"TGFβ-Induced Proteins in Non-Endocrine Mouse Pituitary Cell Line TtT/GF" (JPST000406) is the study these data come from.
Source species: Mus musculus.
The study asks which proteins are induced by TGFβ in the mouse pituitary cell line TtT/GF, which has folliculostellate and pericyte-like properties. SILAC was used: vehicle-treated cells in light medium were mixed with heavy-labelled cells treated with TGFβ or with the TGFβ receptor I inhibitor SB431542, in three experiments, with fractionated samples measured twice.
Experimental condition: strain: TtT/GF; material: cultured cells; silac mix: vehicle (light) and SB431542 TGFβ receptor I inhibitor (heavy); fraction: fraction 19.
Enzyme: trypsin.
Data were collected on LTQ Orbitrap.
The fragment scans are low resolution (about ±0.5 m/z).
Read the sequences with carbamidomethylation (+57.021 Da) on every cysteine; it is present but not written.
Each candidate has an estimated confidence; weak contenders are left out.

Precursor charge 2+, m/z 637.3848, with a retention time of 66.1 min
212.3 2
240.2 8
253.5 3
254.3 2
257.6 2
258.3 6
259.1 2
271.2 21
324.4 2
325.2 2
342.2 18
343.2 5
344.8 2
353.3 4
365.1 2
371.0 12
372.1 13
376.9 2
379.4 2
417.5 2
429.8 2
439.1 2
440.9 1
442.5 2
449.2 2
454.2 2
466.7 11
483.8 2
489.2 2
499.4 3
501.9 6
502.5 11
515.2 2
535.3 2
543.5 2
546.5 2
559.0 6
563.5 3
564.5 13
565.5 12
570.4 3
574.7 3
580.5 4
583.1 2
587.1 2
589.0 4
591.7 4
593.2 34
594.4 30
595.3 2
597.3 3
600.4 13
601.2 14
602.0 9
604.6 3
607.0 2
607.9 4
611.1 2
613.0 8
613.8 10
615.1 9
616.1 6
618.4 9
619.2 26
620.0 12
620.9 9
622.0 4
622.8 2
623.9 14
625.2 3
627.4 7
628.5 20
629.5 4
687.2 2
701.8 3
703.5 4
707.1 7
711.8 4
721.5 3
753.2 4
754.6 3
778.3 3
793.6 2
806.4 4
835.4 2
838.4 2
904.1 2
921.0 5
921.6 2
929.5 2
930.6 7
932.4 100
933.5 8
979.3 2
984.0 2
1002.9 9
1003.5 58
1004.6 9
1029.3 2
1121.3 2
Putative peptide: NGVAPGAQILSIK[Label:13C(6)], probability 99%
Modifications: a heavy SILAC label on K13; Molecular formula: C50[13C]6H98N16O17; Calculated mass: 1272.7497 Da; Error: +4.2 ppm; Share of listed intensity explained: 34%; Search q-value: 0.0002; Neutral mass: 1272.755 Da; Order taken from the database: N1-V3, P5-L10, S11-K13
Peak identities: 353.3 -> y3; 932.4 -> y9; 1003.5 -> y10; 502.5 -> y10++; 271.2 -> b3; 342.2 -> b4; 628.5 -> prec-H2O++; 933.5 -> y9 M+1; 1004.6 -> y10 M+1